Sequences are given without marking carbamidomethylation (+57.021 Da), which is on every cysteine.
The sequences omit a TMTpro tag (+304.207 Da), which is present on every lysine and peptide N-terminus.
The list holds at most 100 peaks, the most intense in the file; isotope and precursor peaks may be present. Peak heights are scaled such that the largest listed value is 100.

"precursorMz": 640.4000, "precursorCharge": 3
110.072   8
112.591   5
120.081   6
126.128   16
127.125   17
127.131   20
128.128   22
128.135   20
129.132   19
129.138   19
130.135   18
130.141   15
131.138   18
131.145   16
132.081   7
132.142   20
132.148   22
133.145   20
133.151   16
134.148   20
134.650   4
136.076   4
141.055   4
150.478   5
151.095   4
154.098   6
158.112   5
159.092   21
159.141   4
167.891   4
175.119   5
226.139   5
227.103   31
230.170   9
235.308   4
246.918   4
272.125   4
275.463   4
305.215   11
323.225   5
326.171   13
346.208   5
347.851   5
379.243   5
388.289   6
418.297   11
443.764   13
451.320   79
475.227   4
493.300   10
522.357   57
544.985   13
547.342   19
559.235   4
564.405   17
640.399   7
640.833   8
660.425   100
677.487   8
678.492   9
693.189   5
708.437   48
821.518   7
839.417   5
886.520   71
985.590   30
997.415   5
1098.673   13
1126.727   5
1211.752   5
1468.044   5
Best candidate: IEIPEVLLWAK - 0.99
Elemental formula: C80[13C]14H153N15[15N]4O22
Calculated mass: 1918.1789 Da
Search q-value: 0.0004
Source protein: CRK SH3-binding GNRP (RAPGEF1, A0A9F5N256)
Residues: 924-934
Observed mass: 1918.178 Da
Identified fragments:
| m/z | ion |
|---|---|
| 126.128 | tag reporter |
| 127.125 | tag reporter |
| 127.131 | tag reporter |
| 128.128 | tag reporter |
| 128.135 | tag reporter |
| 129.132 | tag reporter |
| 129.138 | tag reporter |
| 130.135 | tag reporter |
| 130.141 | tag reporter |
| 131.138 | tag reporter |
| 131.145 | tag reporter |
| 132.142 | tag reporter |
| 132.148 | tag reporter |
| 133.145 | tag reporter |
| 133.151 | tag reporter |
| 134.148 | tag reporter |
| 159.092 | immonium W |
| 227.103 | int(PE) |
| 305.215 | tag ion |
| 326.171 | int(PEV) |
| 346.208 | y3-NH3++ |
| 418.297 | b1 |
| 451.320 | y1 |
| 522.357 | y2 |
| 547.342 | b2 |
| 640.399 | parent+++ |
| 660.425 | b3 |
| 708.437 | y3 |
| 821.518 | y4 |
| 886.520 | b5 |
| 985.590 | b6 |
| 1098.673 | b7 |
| 1211.752 | b8 |

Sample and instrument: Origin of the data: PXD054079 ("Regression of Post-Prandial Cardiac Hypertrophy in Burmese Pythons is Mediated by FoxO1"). Sample: Python bivittatus. Conditions of this sample: material: heart ventricle tissue; mixed: pooled feeding timepoints (TMT multiplex). Peptides were produced with trypsin as the protease. Acquisition instrument: Q Exactive HF-X. Where isotope peaks gave a fragment's charge, it was converted to its singly charged m/z.